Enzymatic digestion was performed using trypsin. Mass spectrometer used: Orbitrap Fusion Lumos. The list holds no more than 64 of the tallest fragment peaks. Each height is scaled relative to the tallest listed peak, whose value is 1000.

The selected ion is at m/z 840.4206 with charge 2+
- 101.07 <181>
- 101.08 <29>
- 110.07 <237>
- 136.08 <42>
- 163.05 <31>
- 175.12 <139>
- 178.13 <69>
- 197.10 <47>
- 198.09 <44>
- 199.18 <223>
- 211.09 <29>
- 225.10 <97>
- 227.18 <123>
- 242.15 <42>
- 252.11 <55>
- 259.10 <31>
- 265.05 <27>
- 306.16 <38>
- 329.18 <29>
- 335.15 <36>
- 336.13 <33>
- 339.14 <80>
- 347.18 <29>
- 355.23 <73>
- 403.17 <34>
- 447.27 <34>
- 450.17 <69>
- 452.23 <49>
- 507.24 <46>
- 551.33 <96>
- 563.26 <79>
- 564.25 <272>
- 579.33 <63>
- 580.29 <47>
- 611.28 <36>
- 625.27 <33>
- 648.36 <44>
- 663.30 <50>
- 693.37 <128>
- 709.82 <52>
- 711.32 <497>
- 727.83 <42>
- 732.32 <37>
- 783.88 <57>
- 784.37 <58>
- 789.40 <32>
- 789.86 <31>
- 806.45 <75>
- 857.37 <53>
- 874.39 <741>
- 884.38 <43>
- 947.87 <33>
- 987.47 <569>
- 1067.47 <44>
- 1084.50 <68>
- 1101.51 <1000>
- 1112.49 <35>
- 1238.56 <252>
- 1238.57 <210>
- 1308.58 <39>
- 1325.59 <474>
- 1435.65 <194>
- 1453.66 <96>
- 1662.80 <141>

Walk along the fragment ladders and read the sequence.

A precursor at m/z 840.4206 with charge 2+ means a neutral mass of 1678.827 Da.

y ladder as read from the C-terminus, with water plus a proton (19.018) as the base:
y1 175.12: +156.10 = R
y2 306.16: +131.04 = M
y4 507.24: +201.08 = a gap, perhaps N + S
y5 564.25: +57.01 = G
y6 711.32: +147.07 = F
y7 874.39: +163.07 = Y
y8 987.47: +113.08 = L/I
y9 1101.51: +114.04 = N
y10 1238.57: +137.06 = H
y11 1325.59: +87.02 = S
y12 1453.66: +128.07 = Q
From the last y ion up to MH+: 226.17 = a mass that would fit L/I + L/I

b series from the N-terminal end, starting value H+ (1.007):
b2 227.18: +226.17 = a mass that would fit L/I + L/I
b3 355.23: +128.05 = Q
b5 579.33: +224.10 = a gap, perhaps H + S
b6 693.37: +114.04 = N
b7 806.45: +113.08 = L/I

Putting the steps together: <226.17>QSHNLYFG<201.08>MR. This is not a full sequence. L is written for L/I.

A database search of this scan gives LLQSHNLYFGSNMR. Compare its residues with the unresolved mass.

LL weighs 226.168, for the gap of 226.17.
SN weighs 201.075, for the gap of 201.08.
Total: 1678.825 Da calculated, 1678.827 Da from the precursor.

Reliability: 99%
Ions assigned:
101.07	imm(Q)
110.07	imm(H)
136.08	imm(Y)
175.12	y(1)
197.10	internal SH-CO
199.18	a(2)
225.10	internal SH
227.18	b(2)
242.15	internal LQ
252.11	internal HN
259.10	internal GSN
306.16	y(2)
329.18	internal LQS
339.14	internal SHN
355.23	b(3)
403.17	y(3)-NH3
452.23	internal SHNL
507.24	y(4)
551.33	a(5)
564.25	y(5)
579.33	b(5)
611.28	y(10)-NH3^2+
663.30	y(11)^2+
693.37	b(6)
711.32	y(6)
783.88	y(13)^2+
806.45	b(7)
857.37	y(7)-NH3
874.39	y(7)
987.47	y(8)
1084.50	y(9)-NH3
1101.51	y(9)
1238.57	y(10)
1308.58	y(11)-NH3
1325.59	y(11)
1435.65	y(12)-H2O
1453.66	y(12)